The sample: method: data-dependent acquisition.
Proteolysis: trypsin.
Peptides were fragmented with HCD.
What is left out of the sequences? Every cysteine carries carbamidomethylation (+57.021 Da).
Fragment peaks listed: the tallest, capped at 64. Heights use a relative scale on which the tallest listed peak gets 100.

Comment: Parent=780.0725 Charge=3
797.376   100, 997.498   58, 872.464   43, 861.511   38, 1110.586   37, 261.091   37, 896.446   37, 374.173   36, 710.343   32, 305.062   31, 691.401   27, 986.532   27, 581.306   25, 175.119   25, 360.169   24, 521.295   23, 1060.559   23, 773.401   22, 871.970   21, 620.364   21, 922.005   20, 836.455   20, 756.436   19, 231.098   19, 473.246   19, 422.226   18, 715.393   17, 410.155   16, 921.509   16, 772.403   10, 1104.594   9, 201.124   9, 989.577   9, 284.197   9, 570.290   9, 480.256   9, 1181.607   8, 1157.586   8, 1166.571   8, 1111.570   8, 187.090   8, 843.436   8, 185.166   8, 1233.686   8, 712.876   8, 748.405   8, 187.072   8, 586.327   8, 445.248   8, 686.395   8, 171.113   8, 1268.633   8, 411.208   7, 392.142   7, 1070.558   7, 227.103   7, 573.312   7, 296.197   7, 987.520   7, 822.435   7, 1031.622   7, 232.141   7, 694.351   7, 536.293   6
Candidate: MELVLK[Acetyl]DAQSALTVSETTFGR
How sure: 0.99
Mods: acetylation on K6
Theoretical neutral mass: 2337.1886 Da
Mass error: +3.0 ppm
Explained intensity: 49%
Bond coverage: 16 of 20
Measured neutral mass: 2337.196 Da
Order not shown by the fragments: M1-E2, D7-Q9, T18-F19
Peak identities:
m/z 175.119: y1
m/z 187.072: int DA
m/z 201.124: int TV
m/z 231.098: int ET
m/z 232.141: y2
m/z 261.091: b2
m/z 284.197: int LK[Acetyl]
m/z 374.173: b3
m/z 445.248: a4
m/z 473.246: b4
m/z 480.256: y4
m/z 570.290: b10-H2O^2
m/z 581.306: y5
m/z 586.327: b5
m/z 710.343: y6
m/z 712.876: b13-H2O^2
m/z 756.436: b6
m/z 797.376: y7
m/z 896.446: y8
m/z 997.498: y9
m/z 1070.558: b9
m/z 1110.586: y10
m/z 1157.586: b10
m/z 1181.607: y11
m/z 1268.633: y12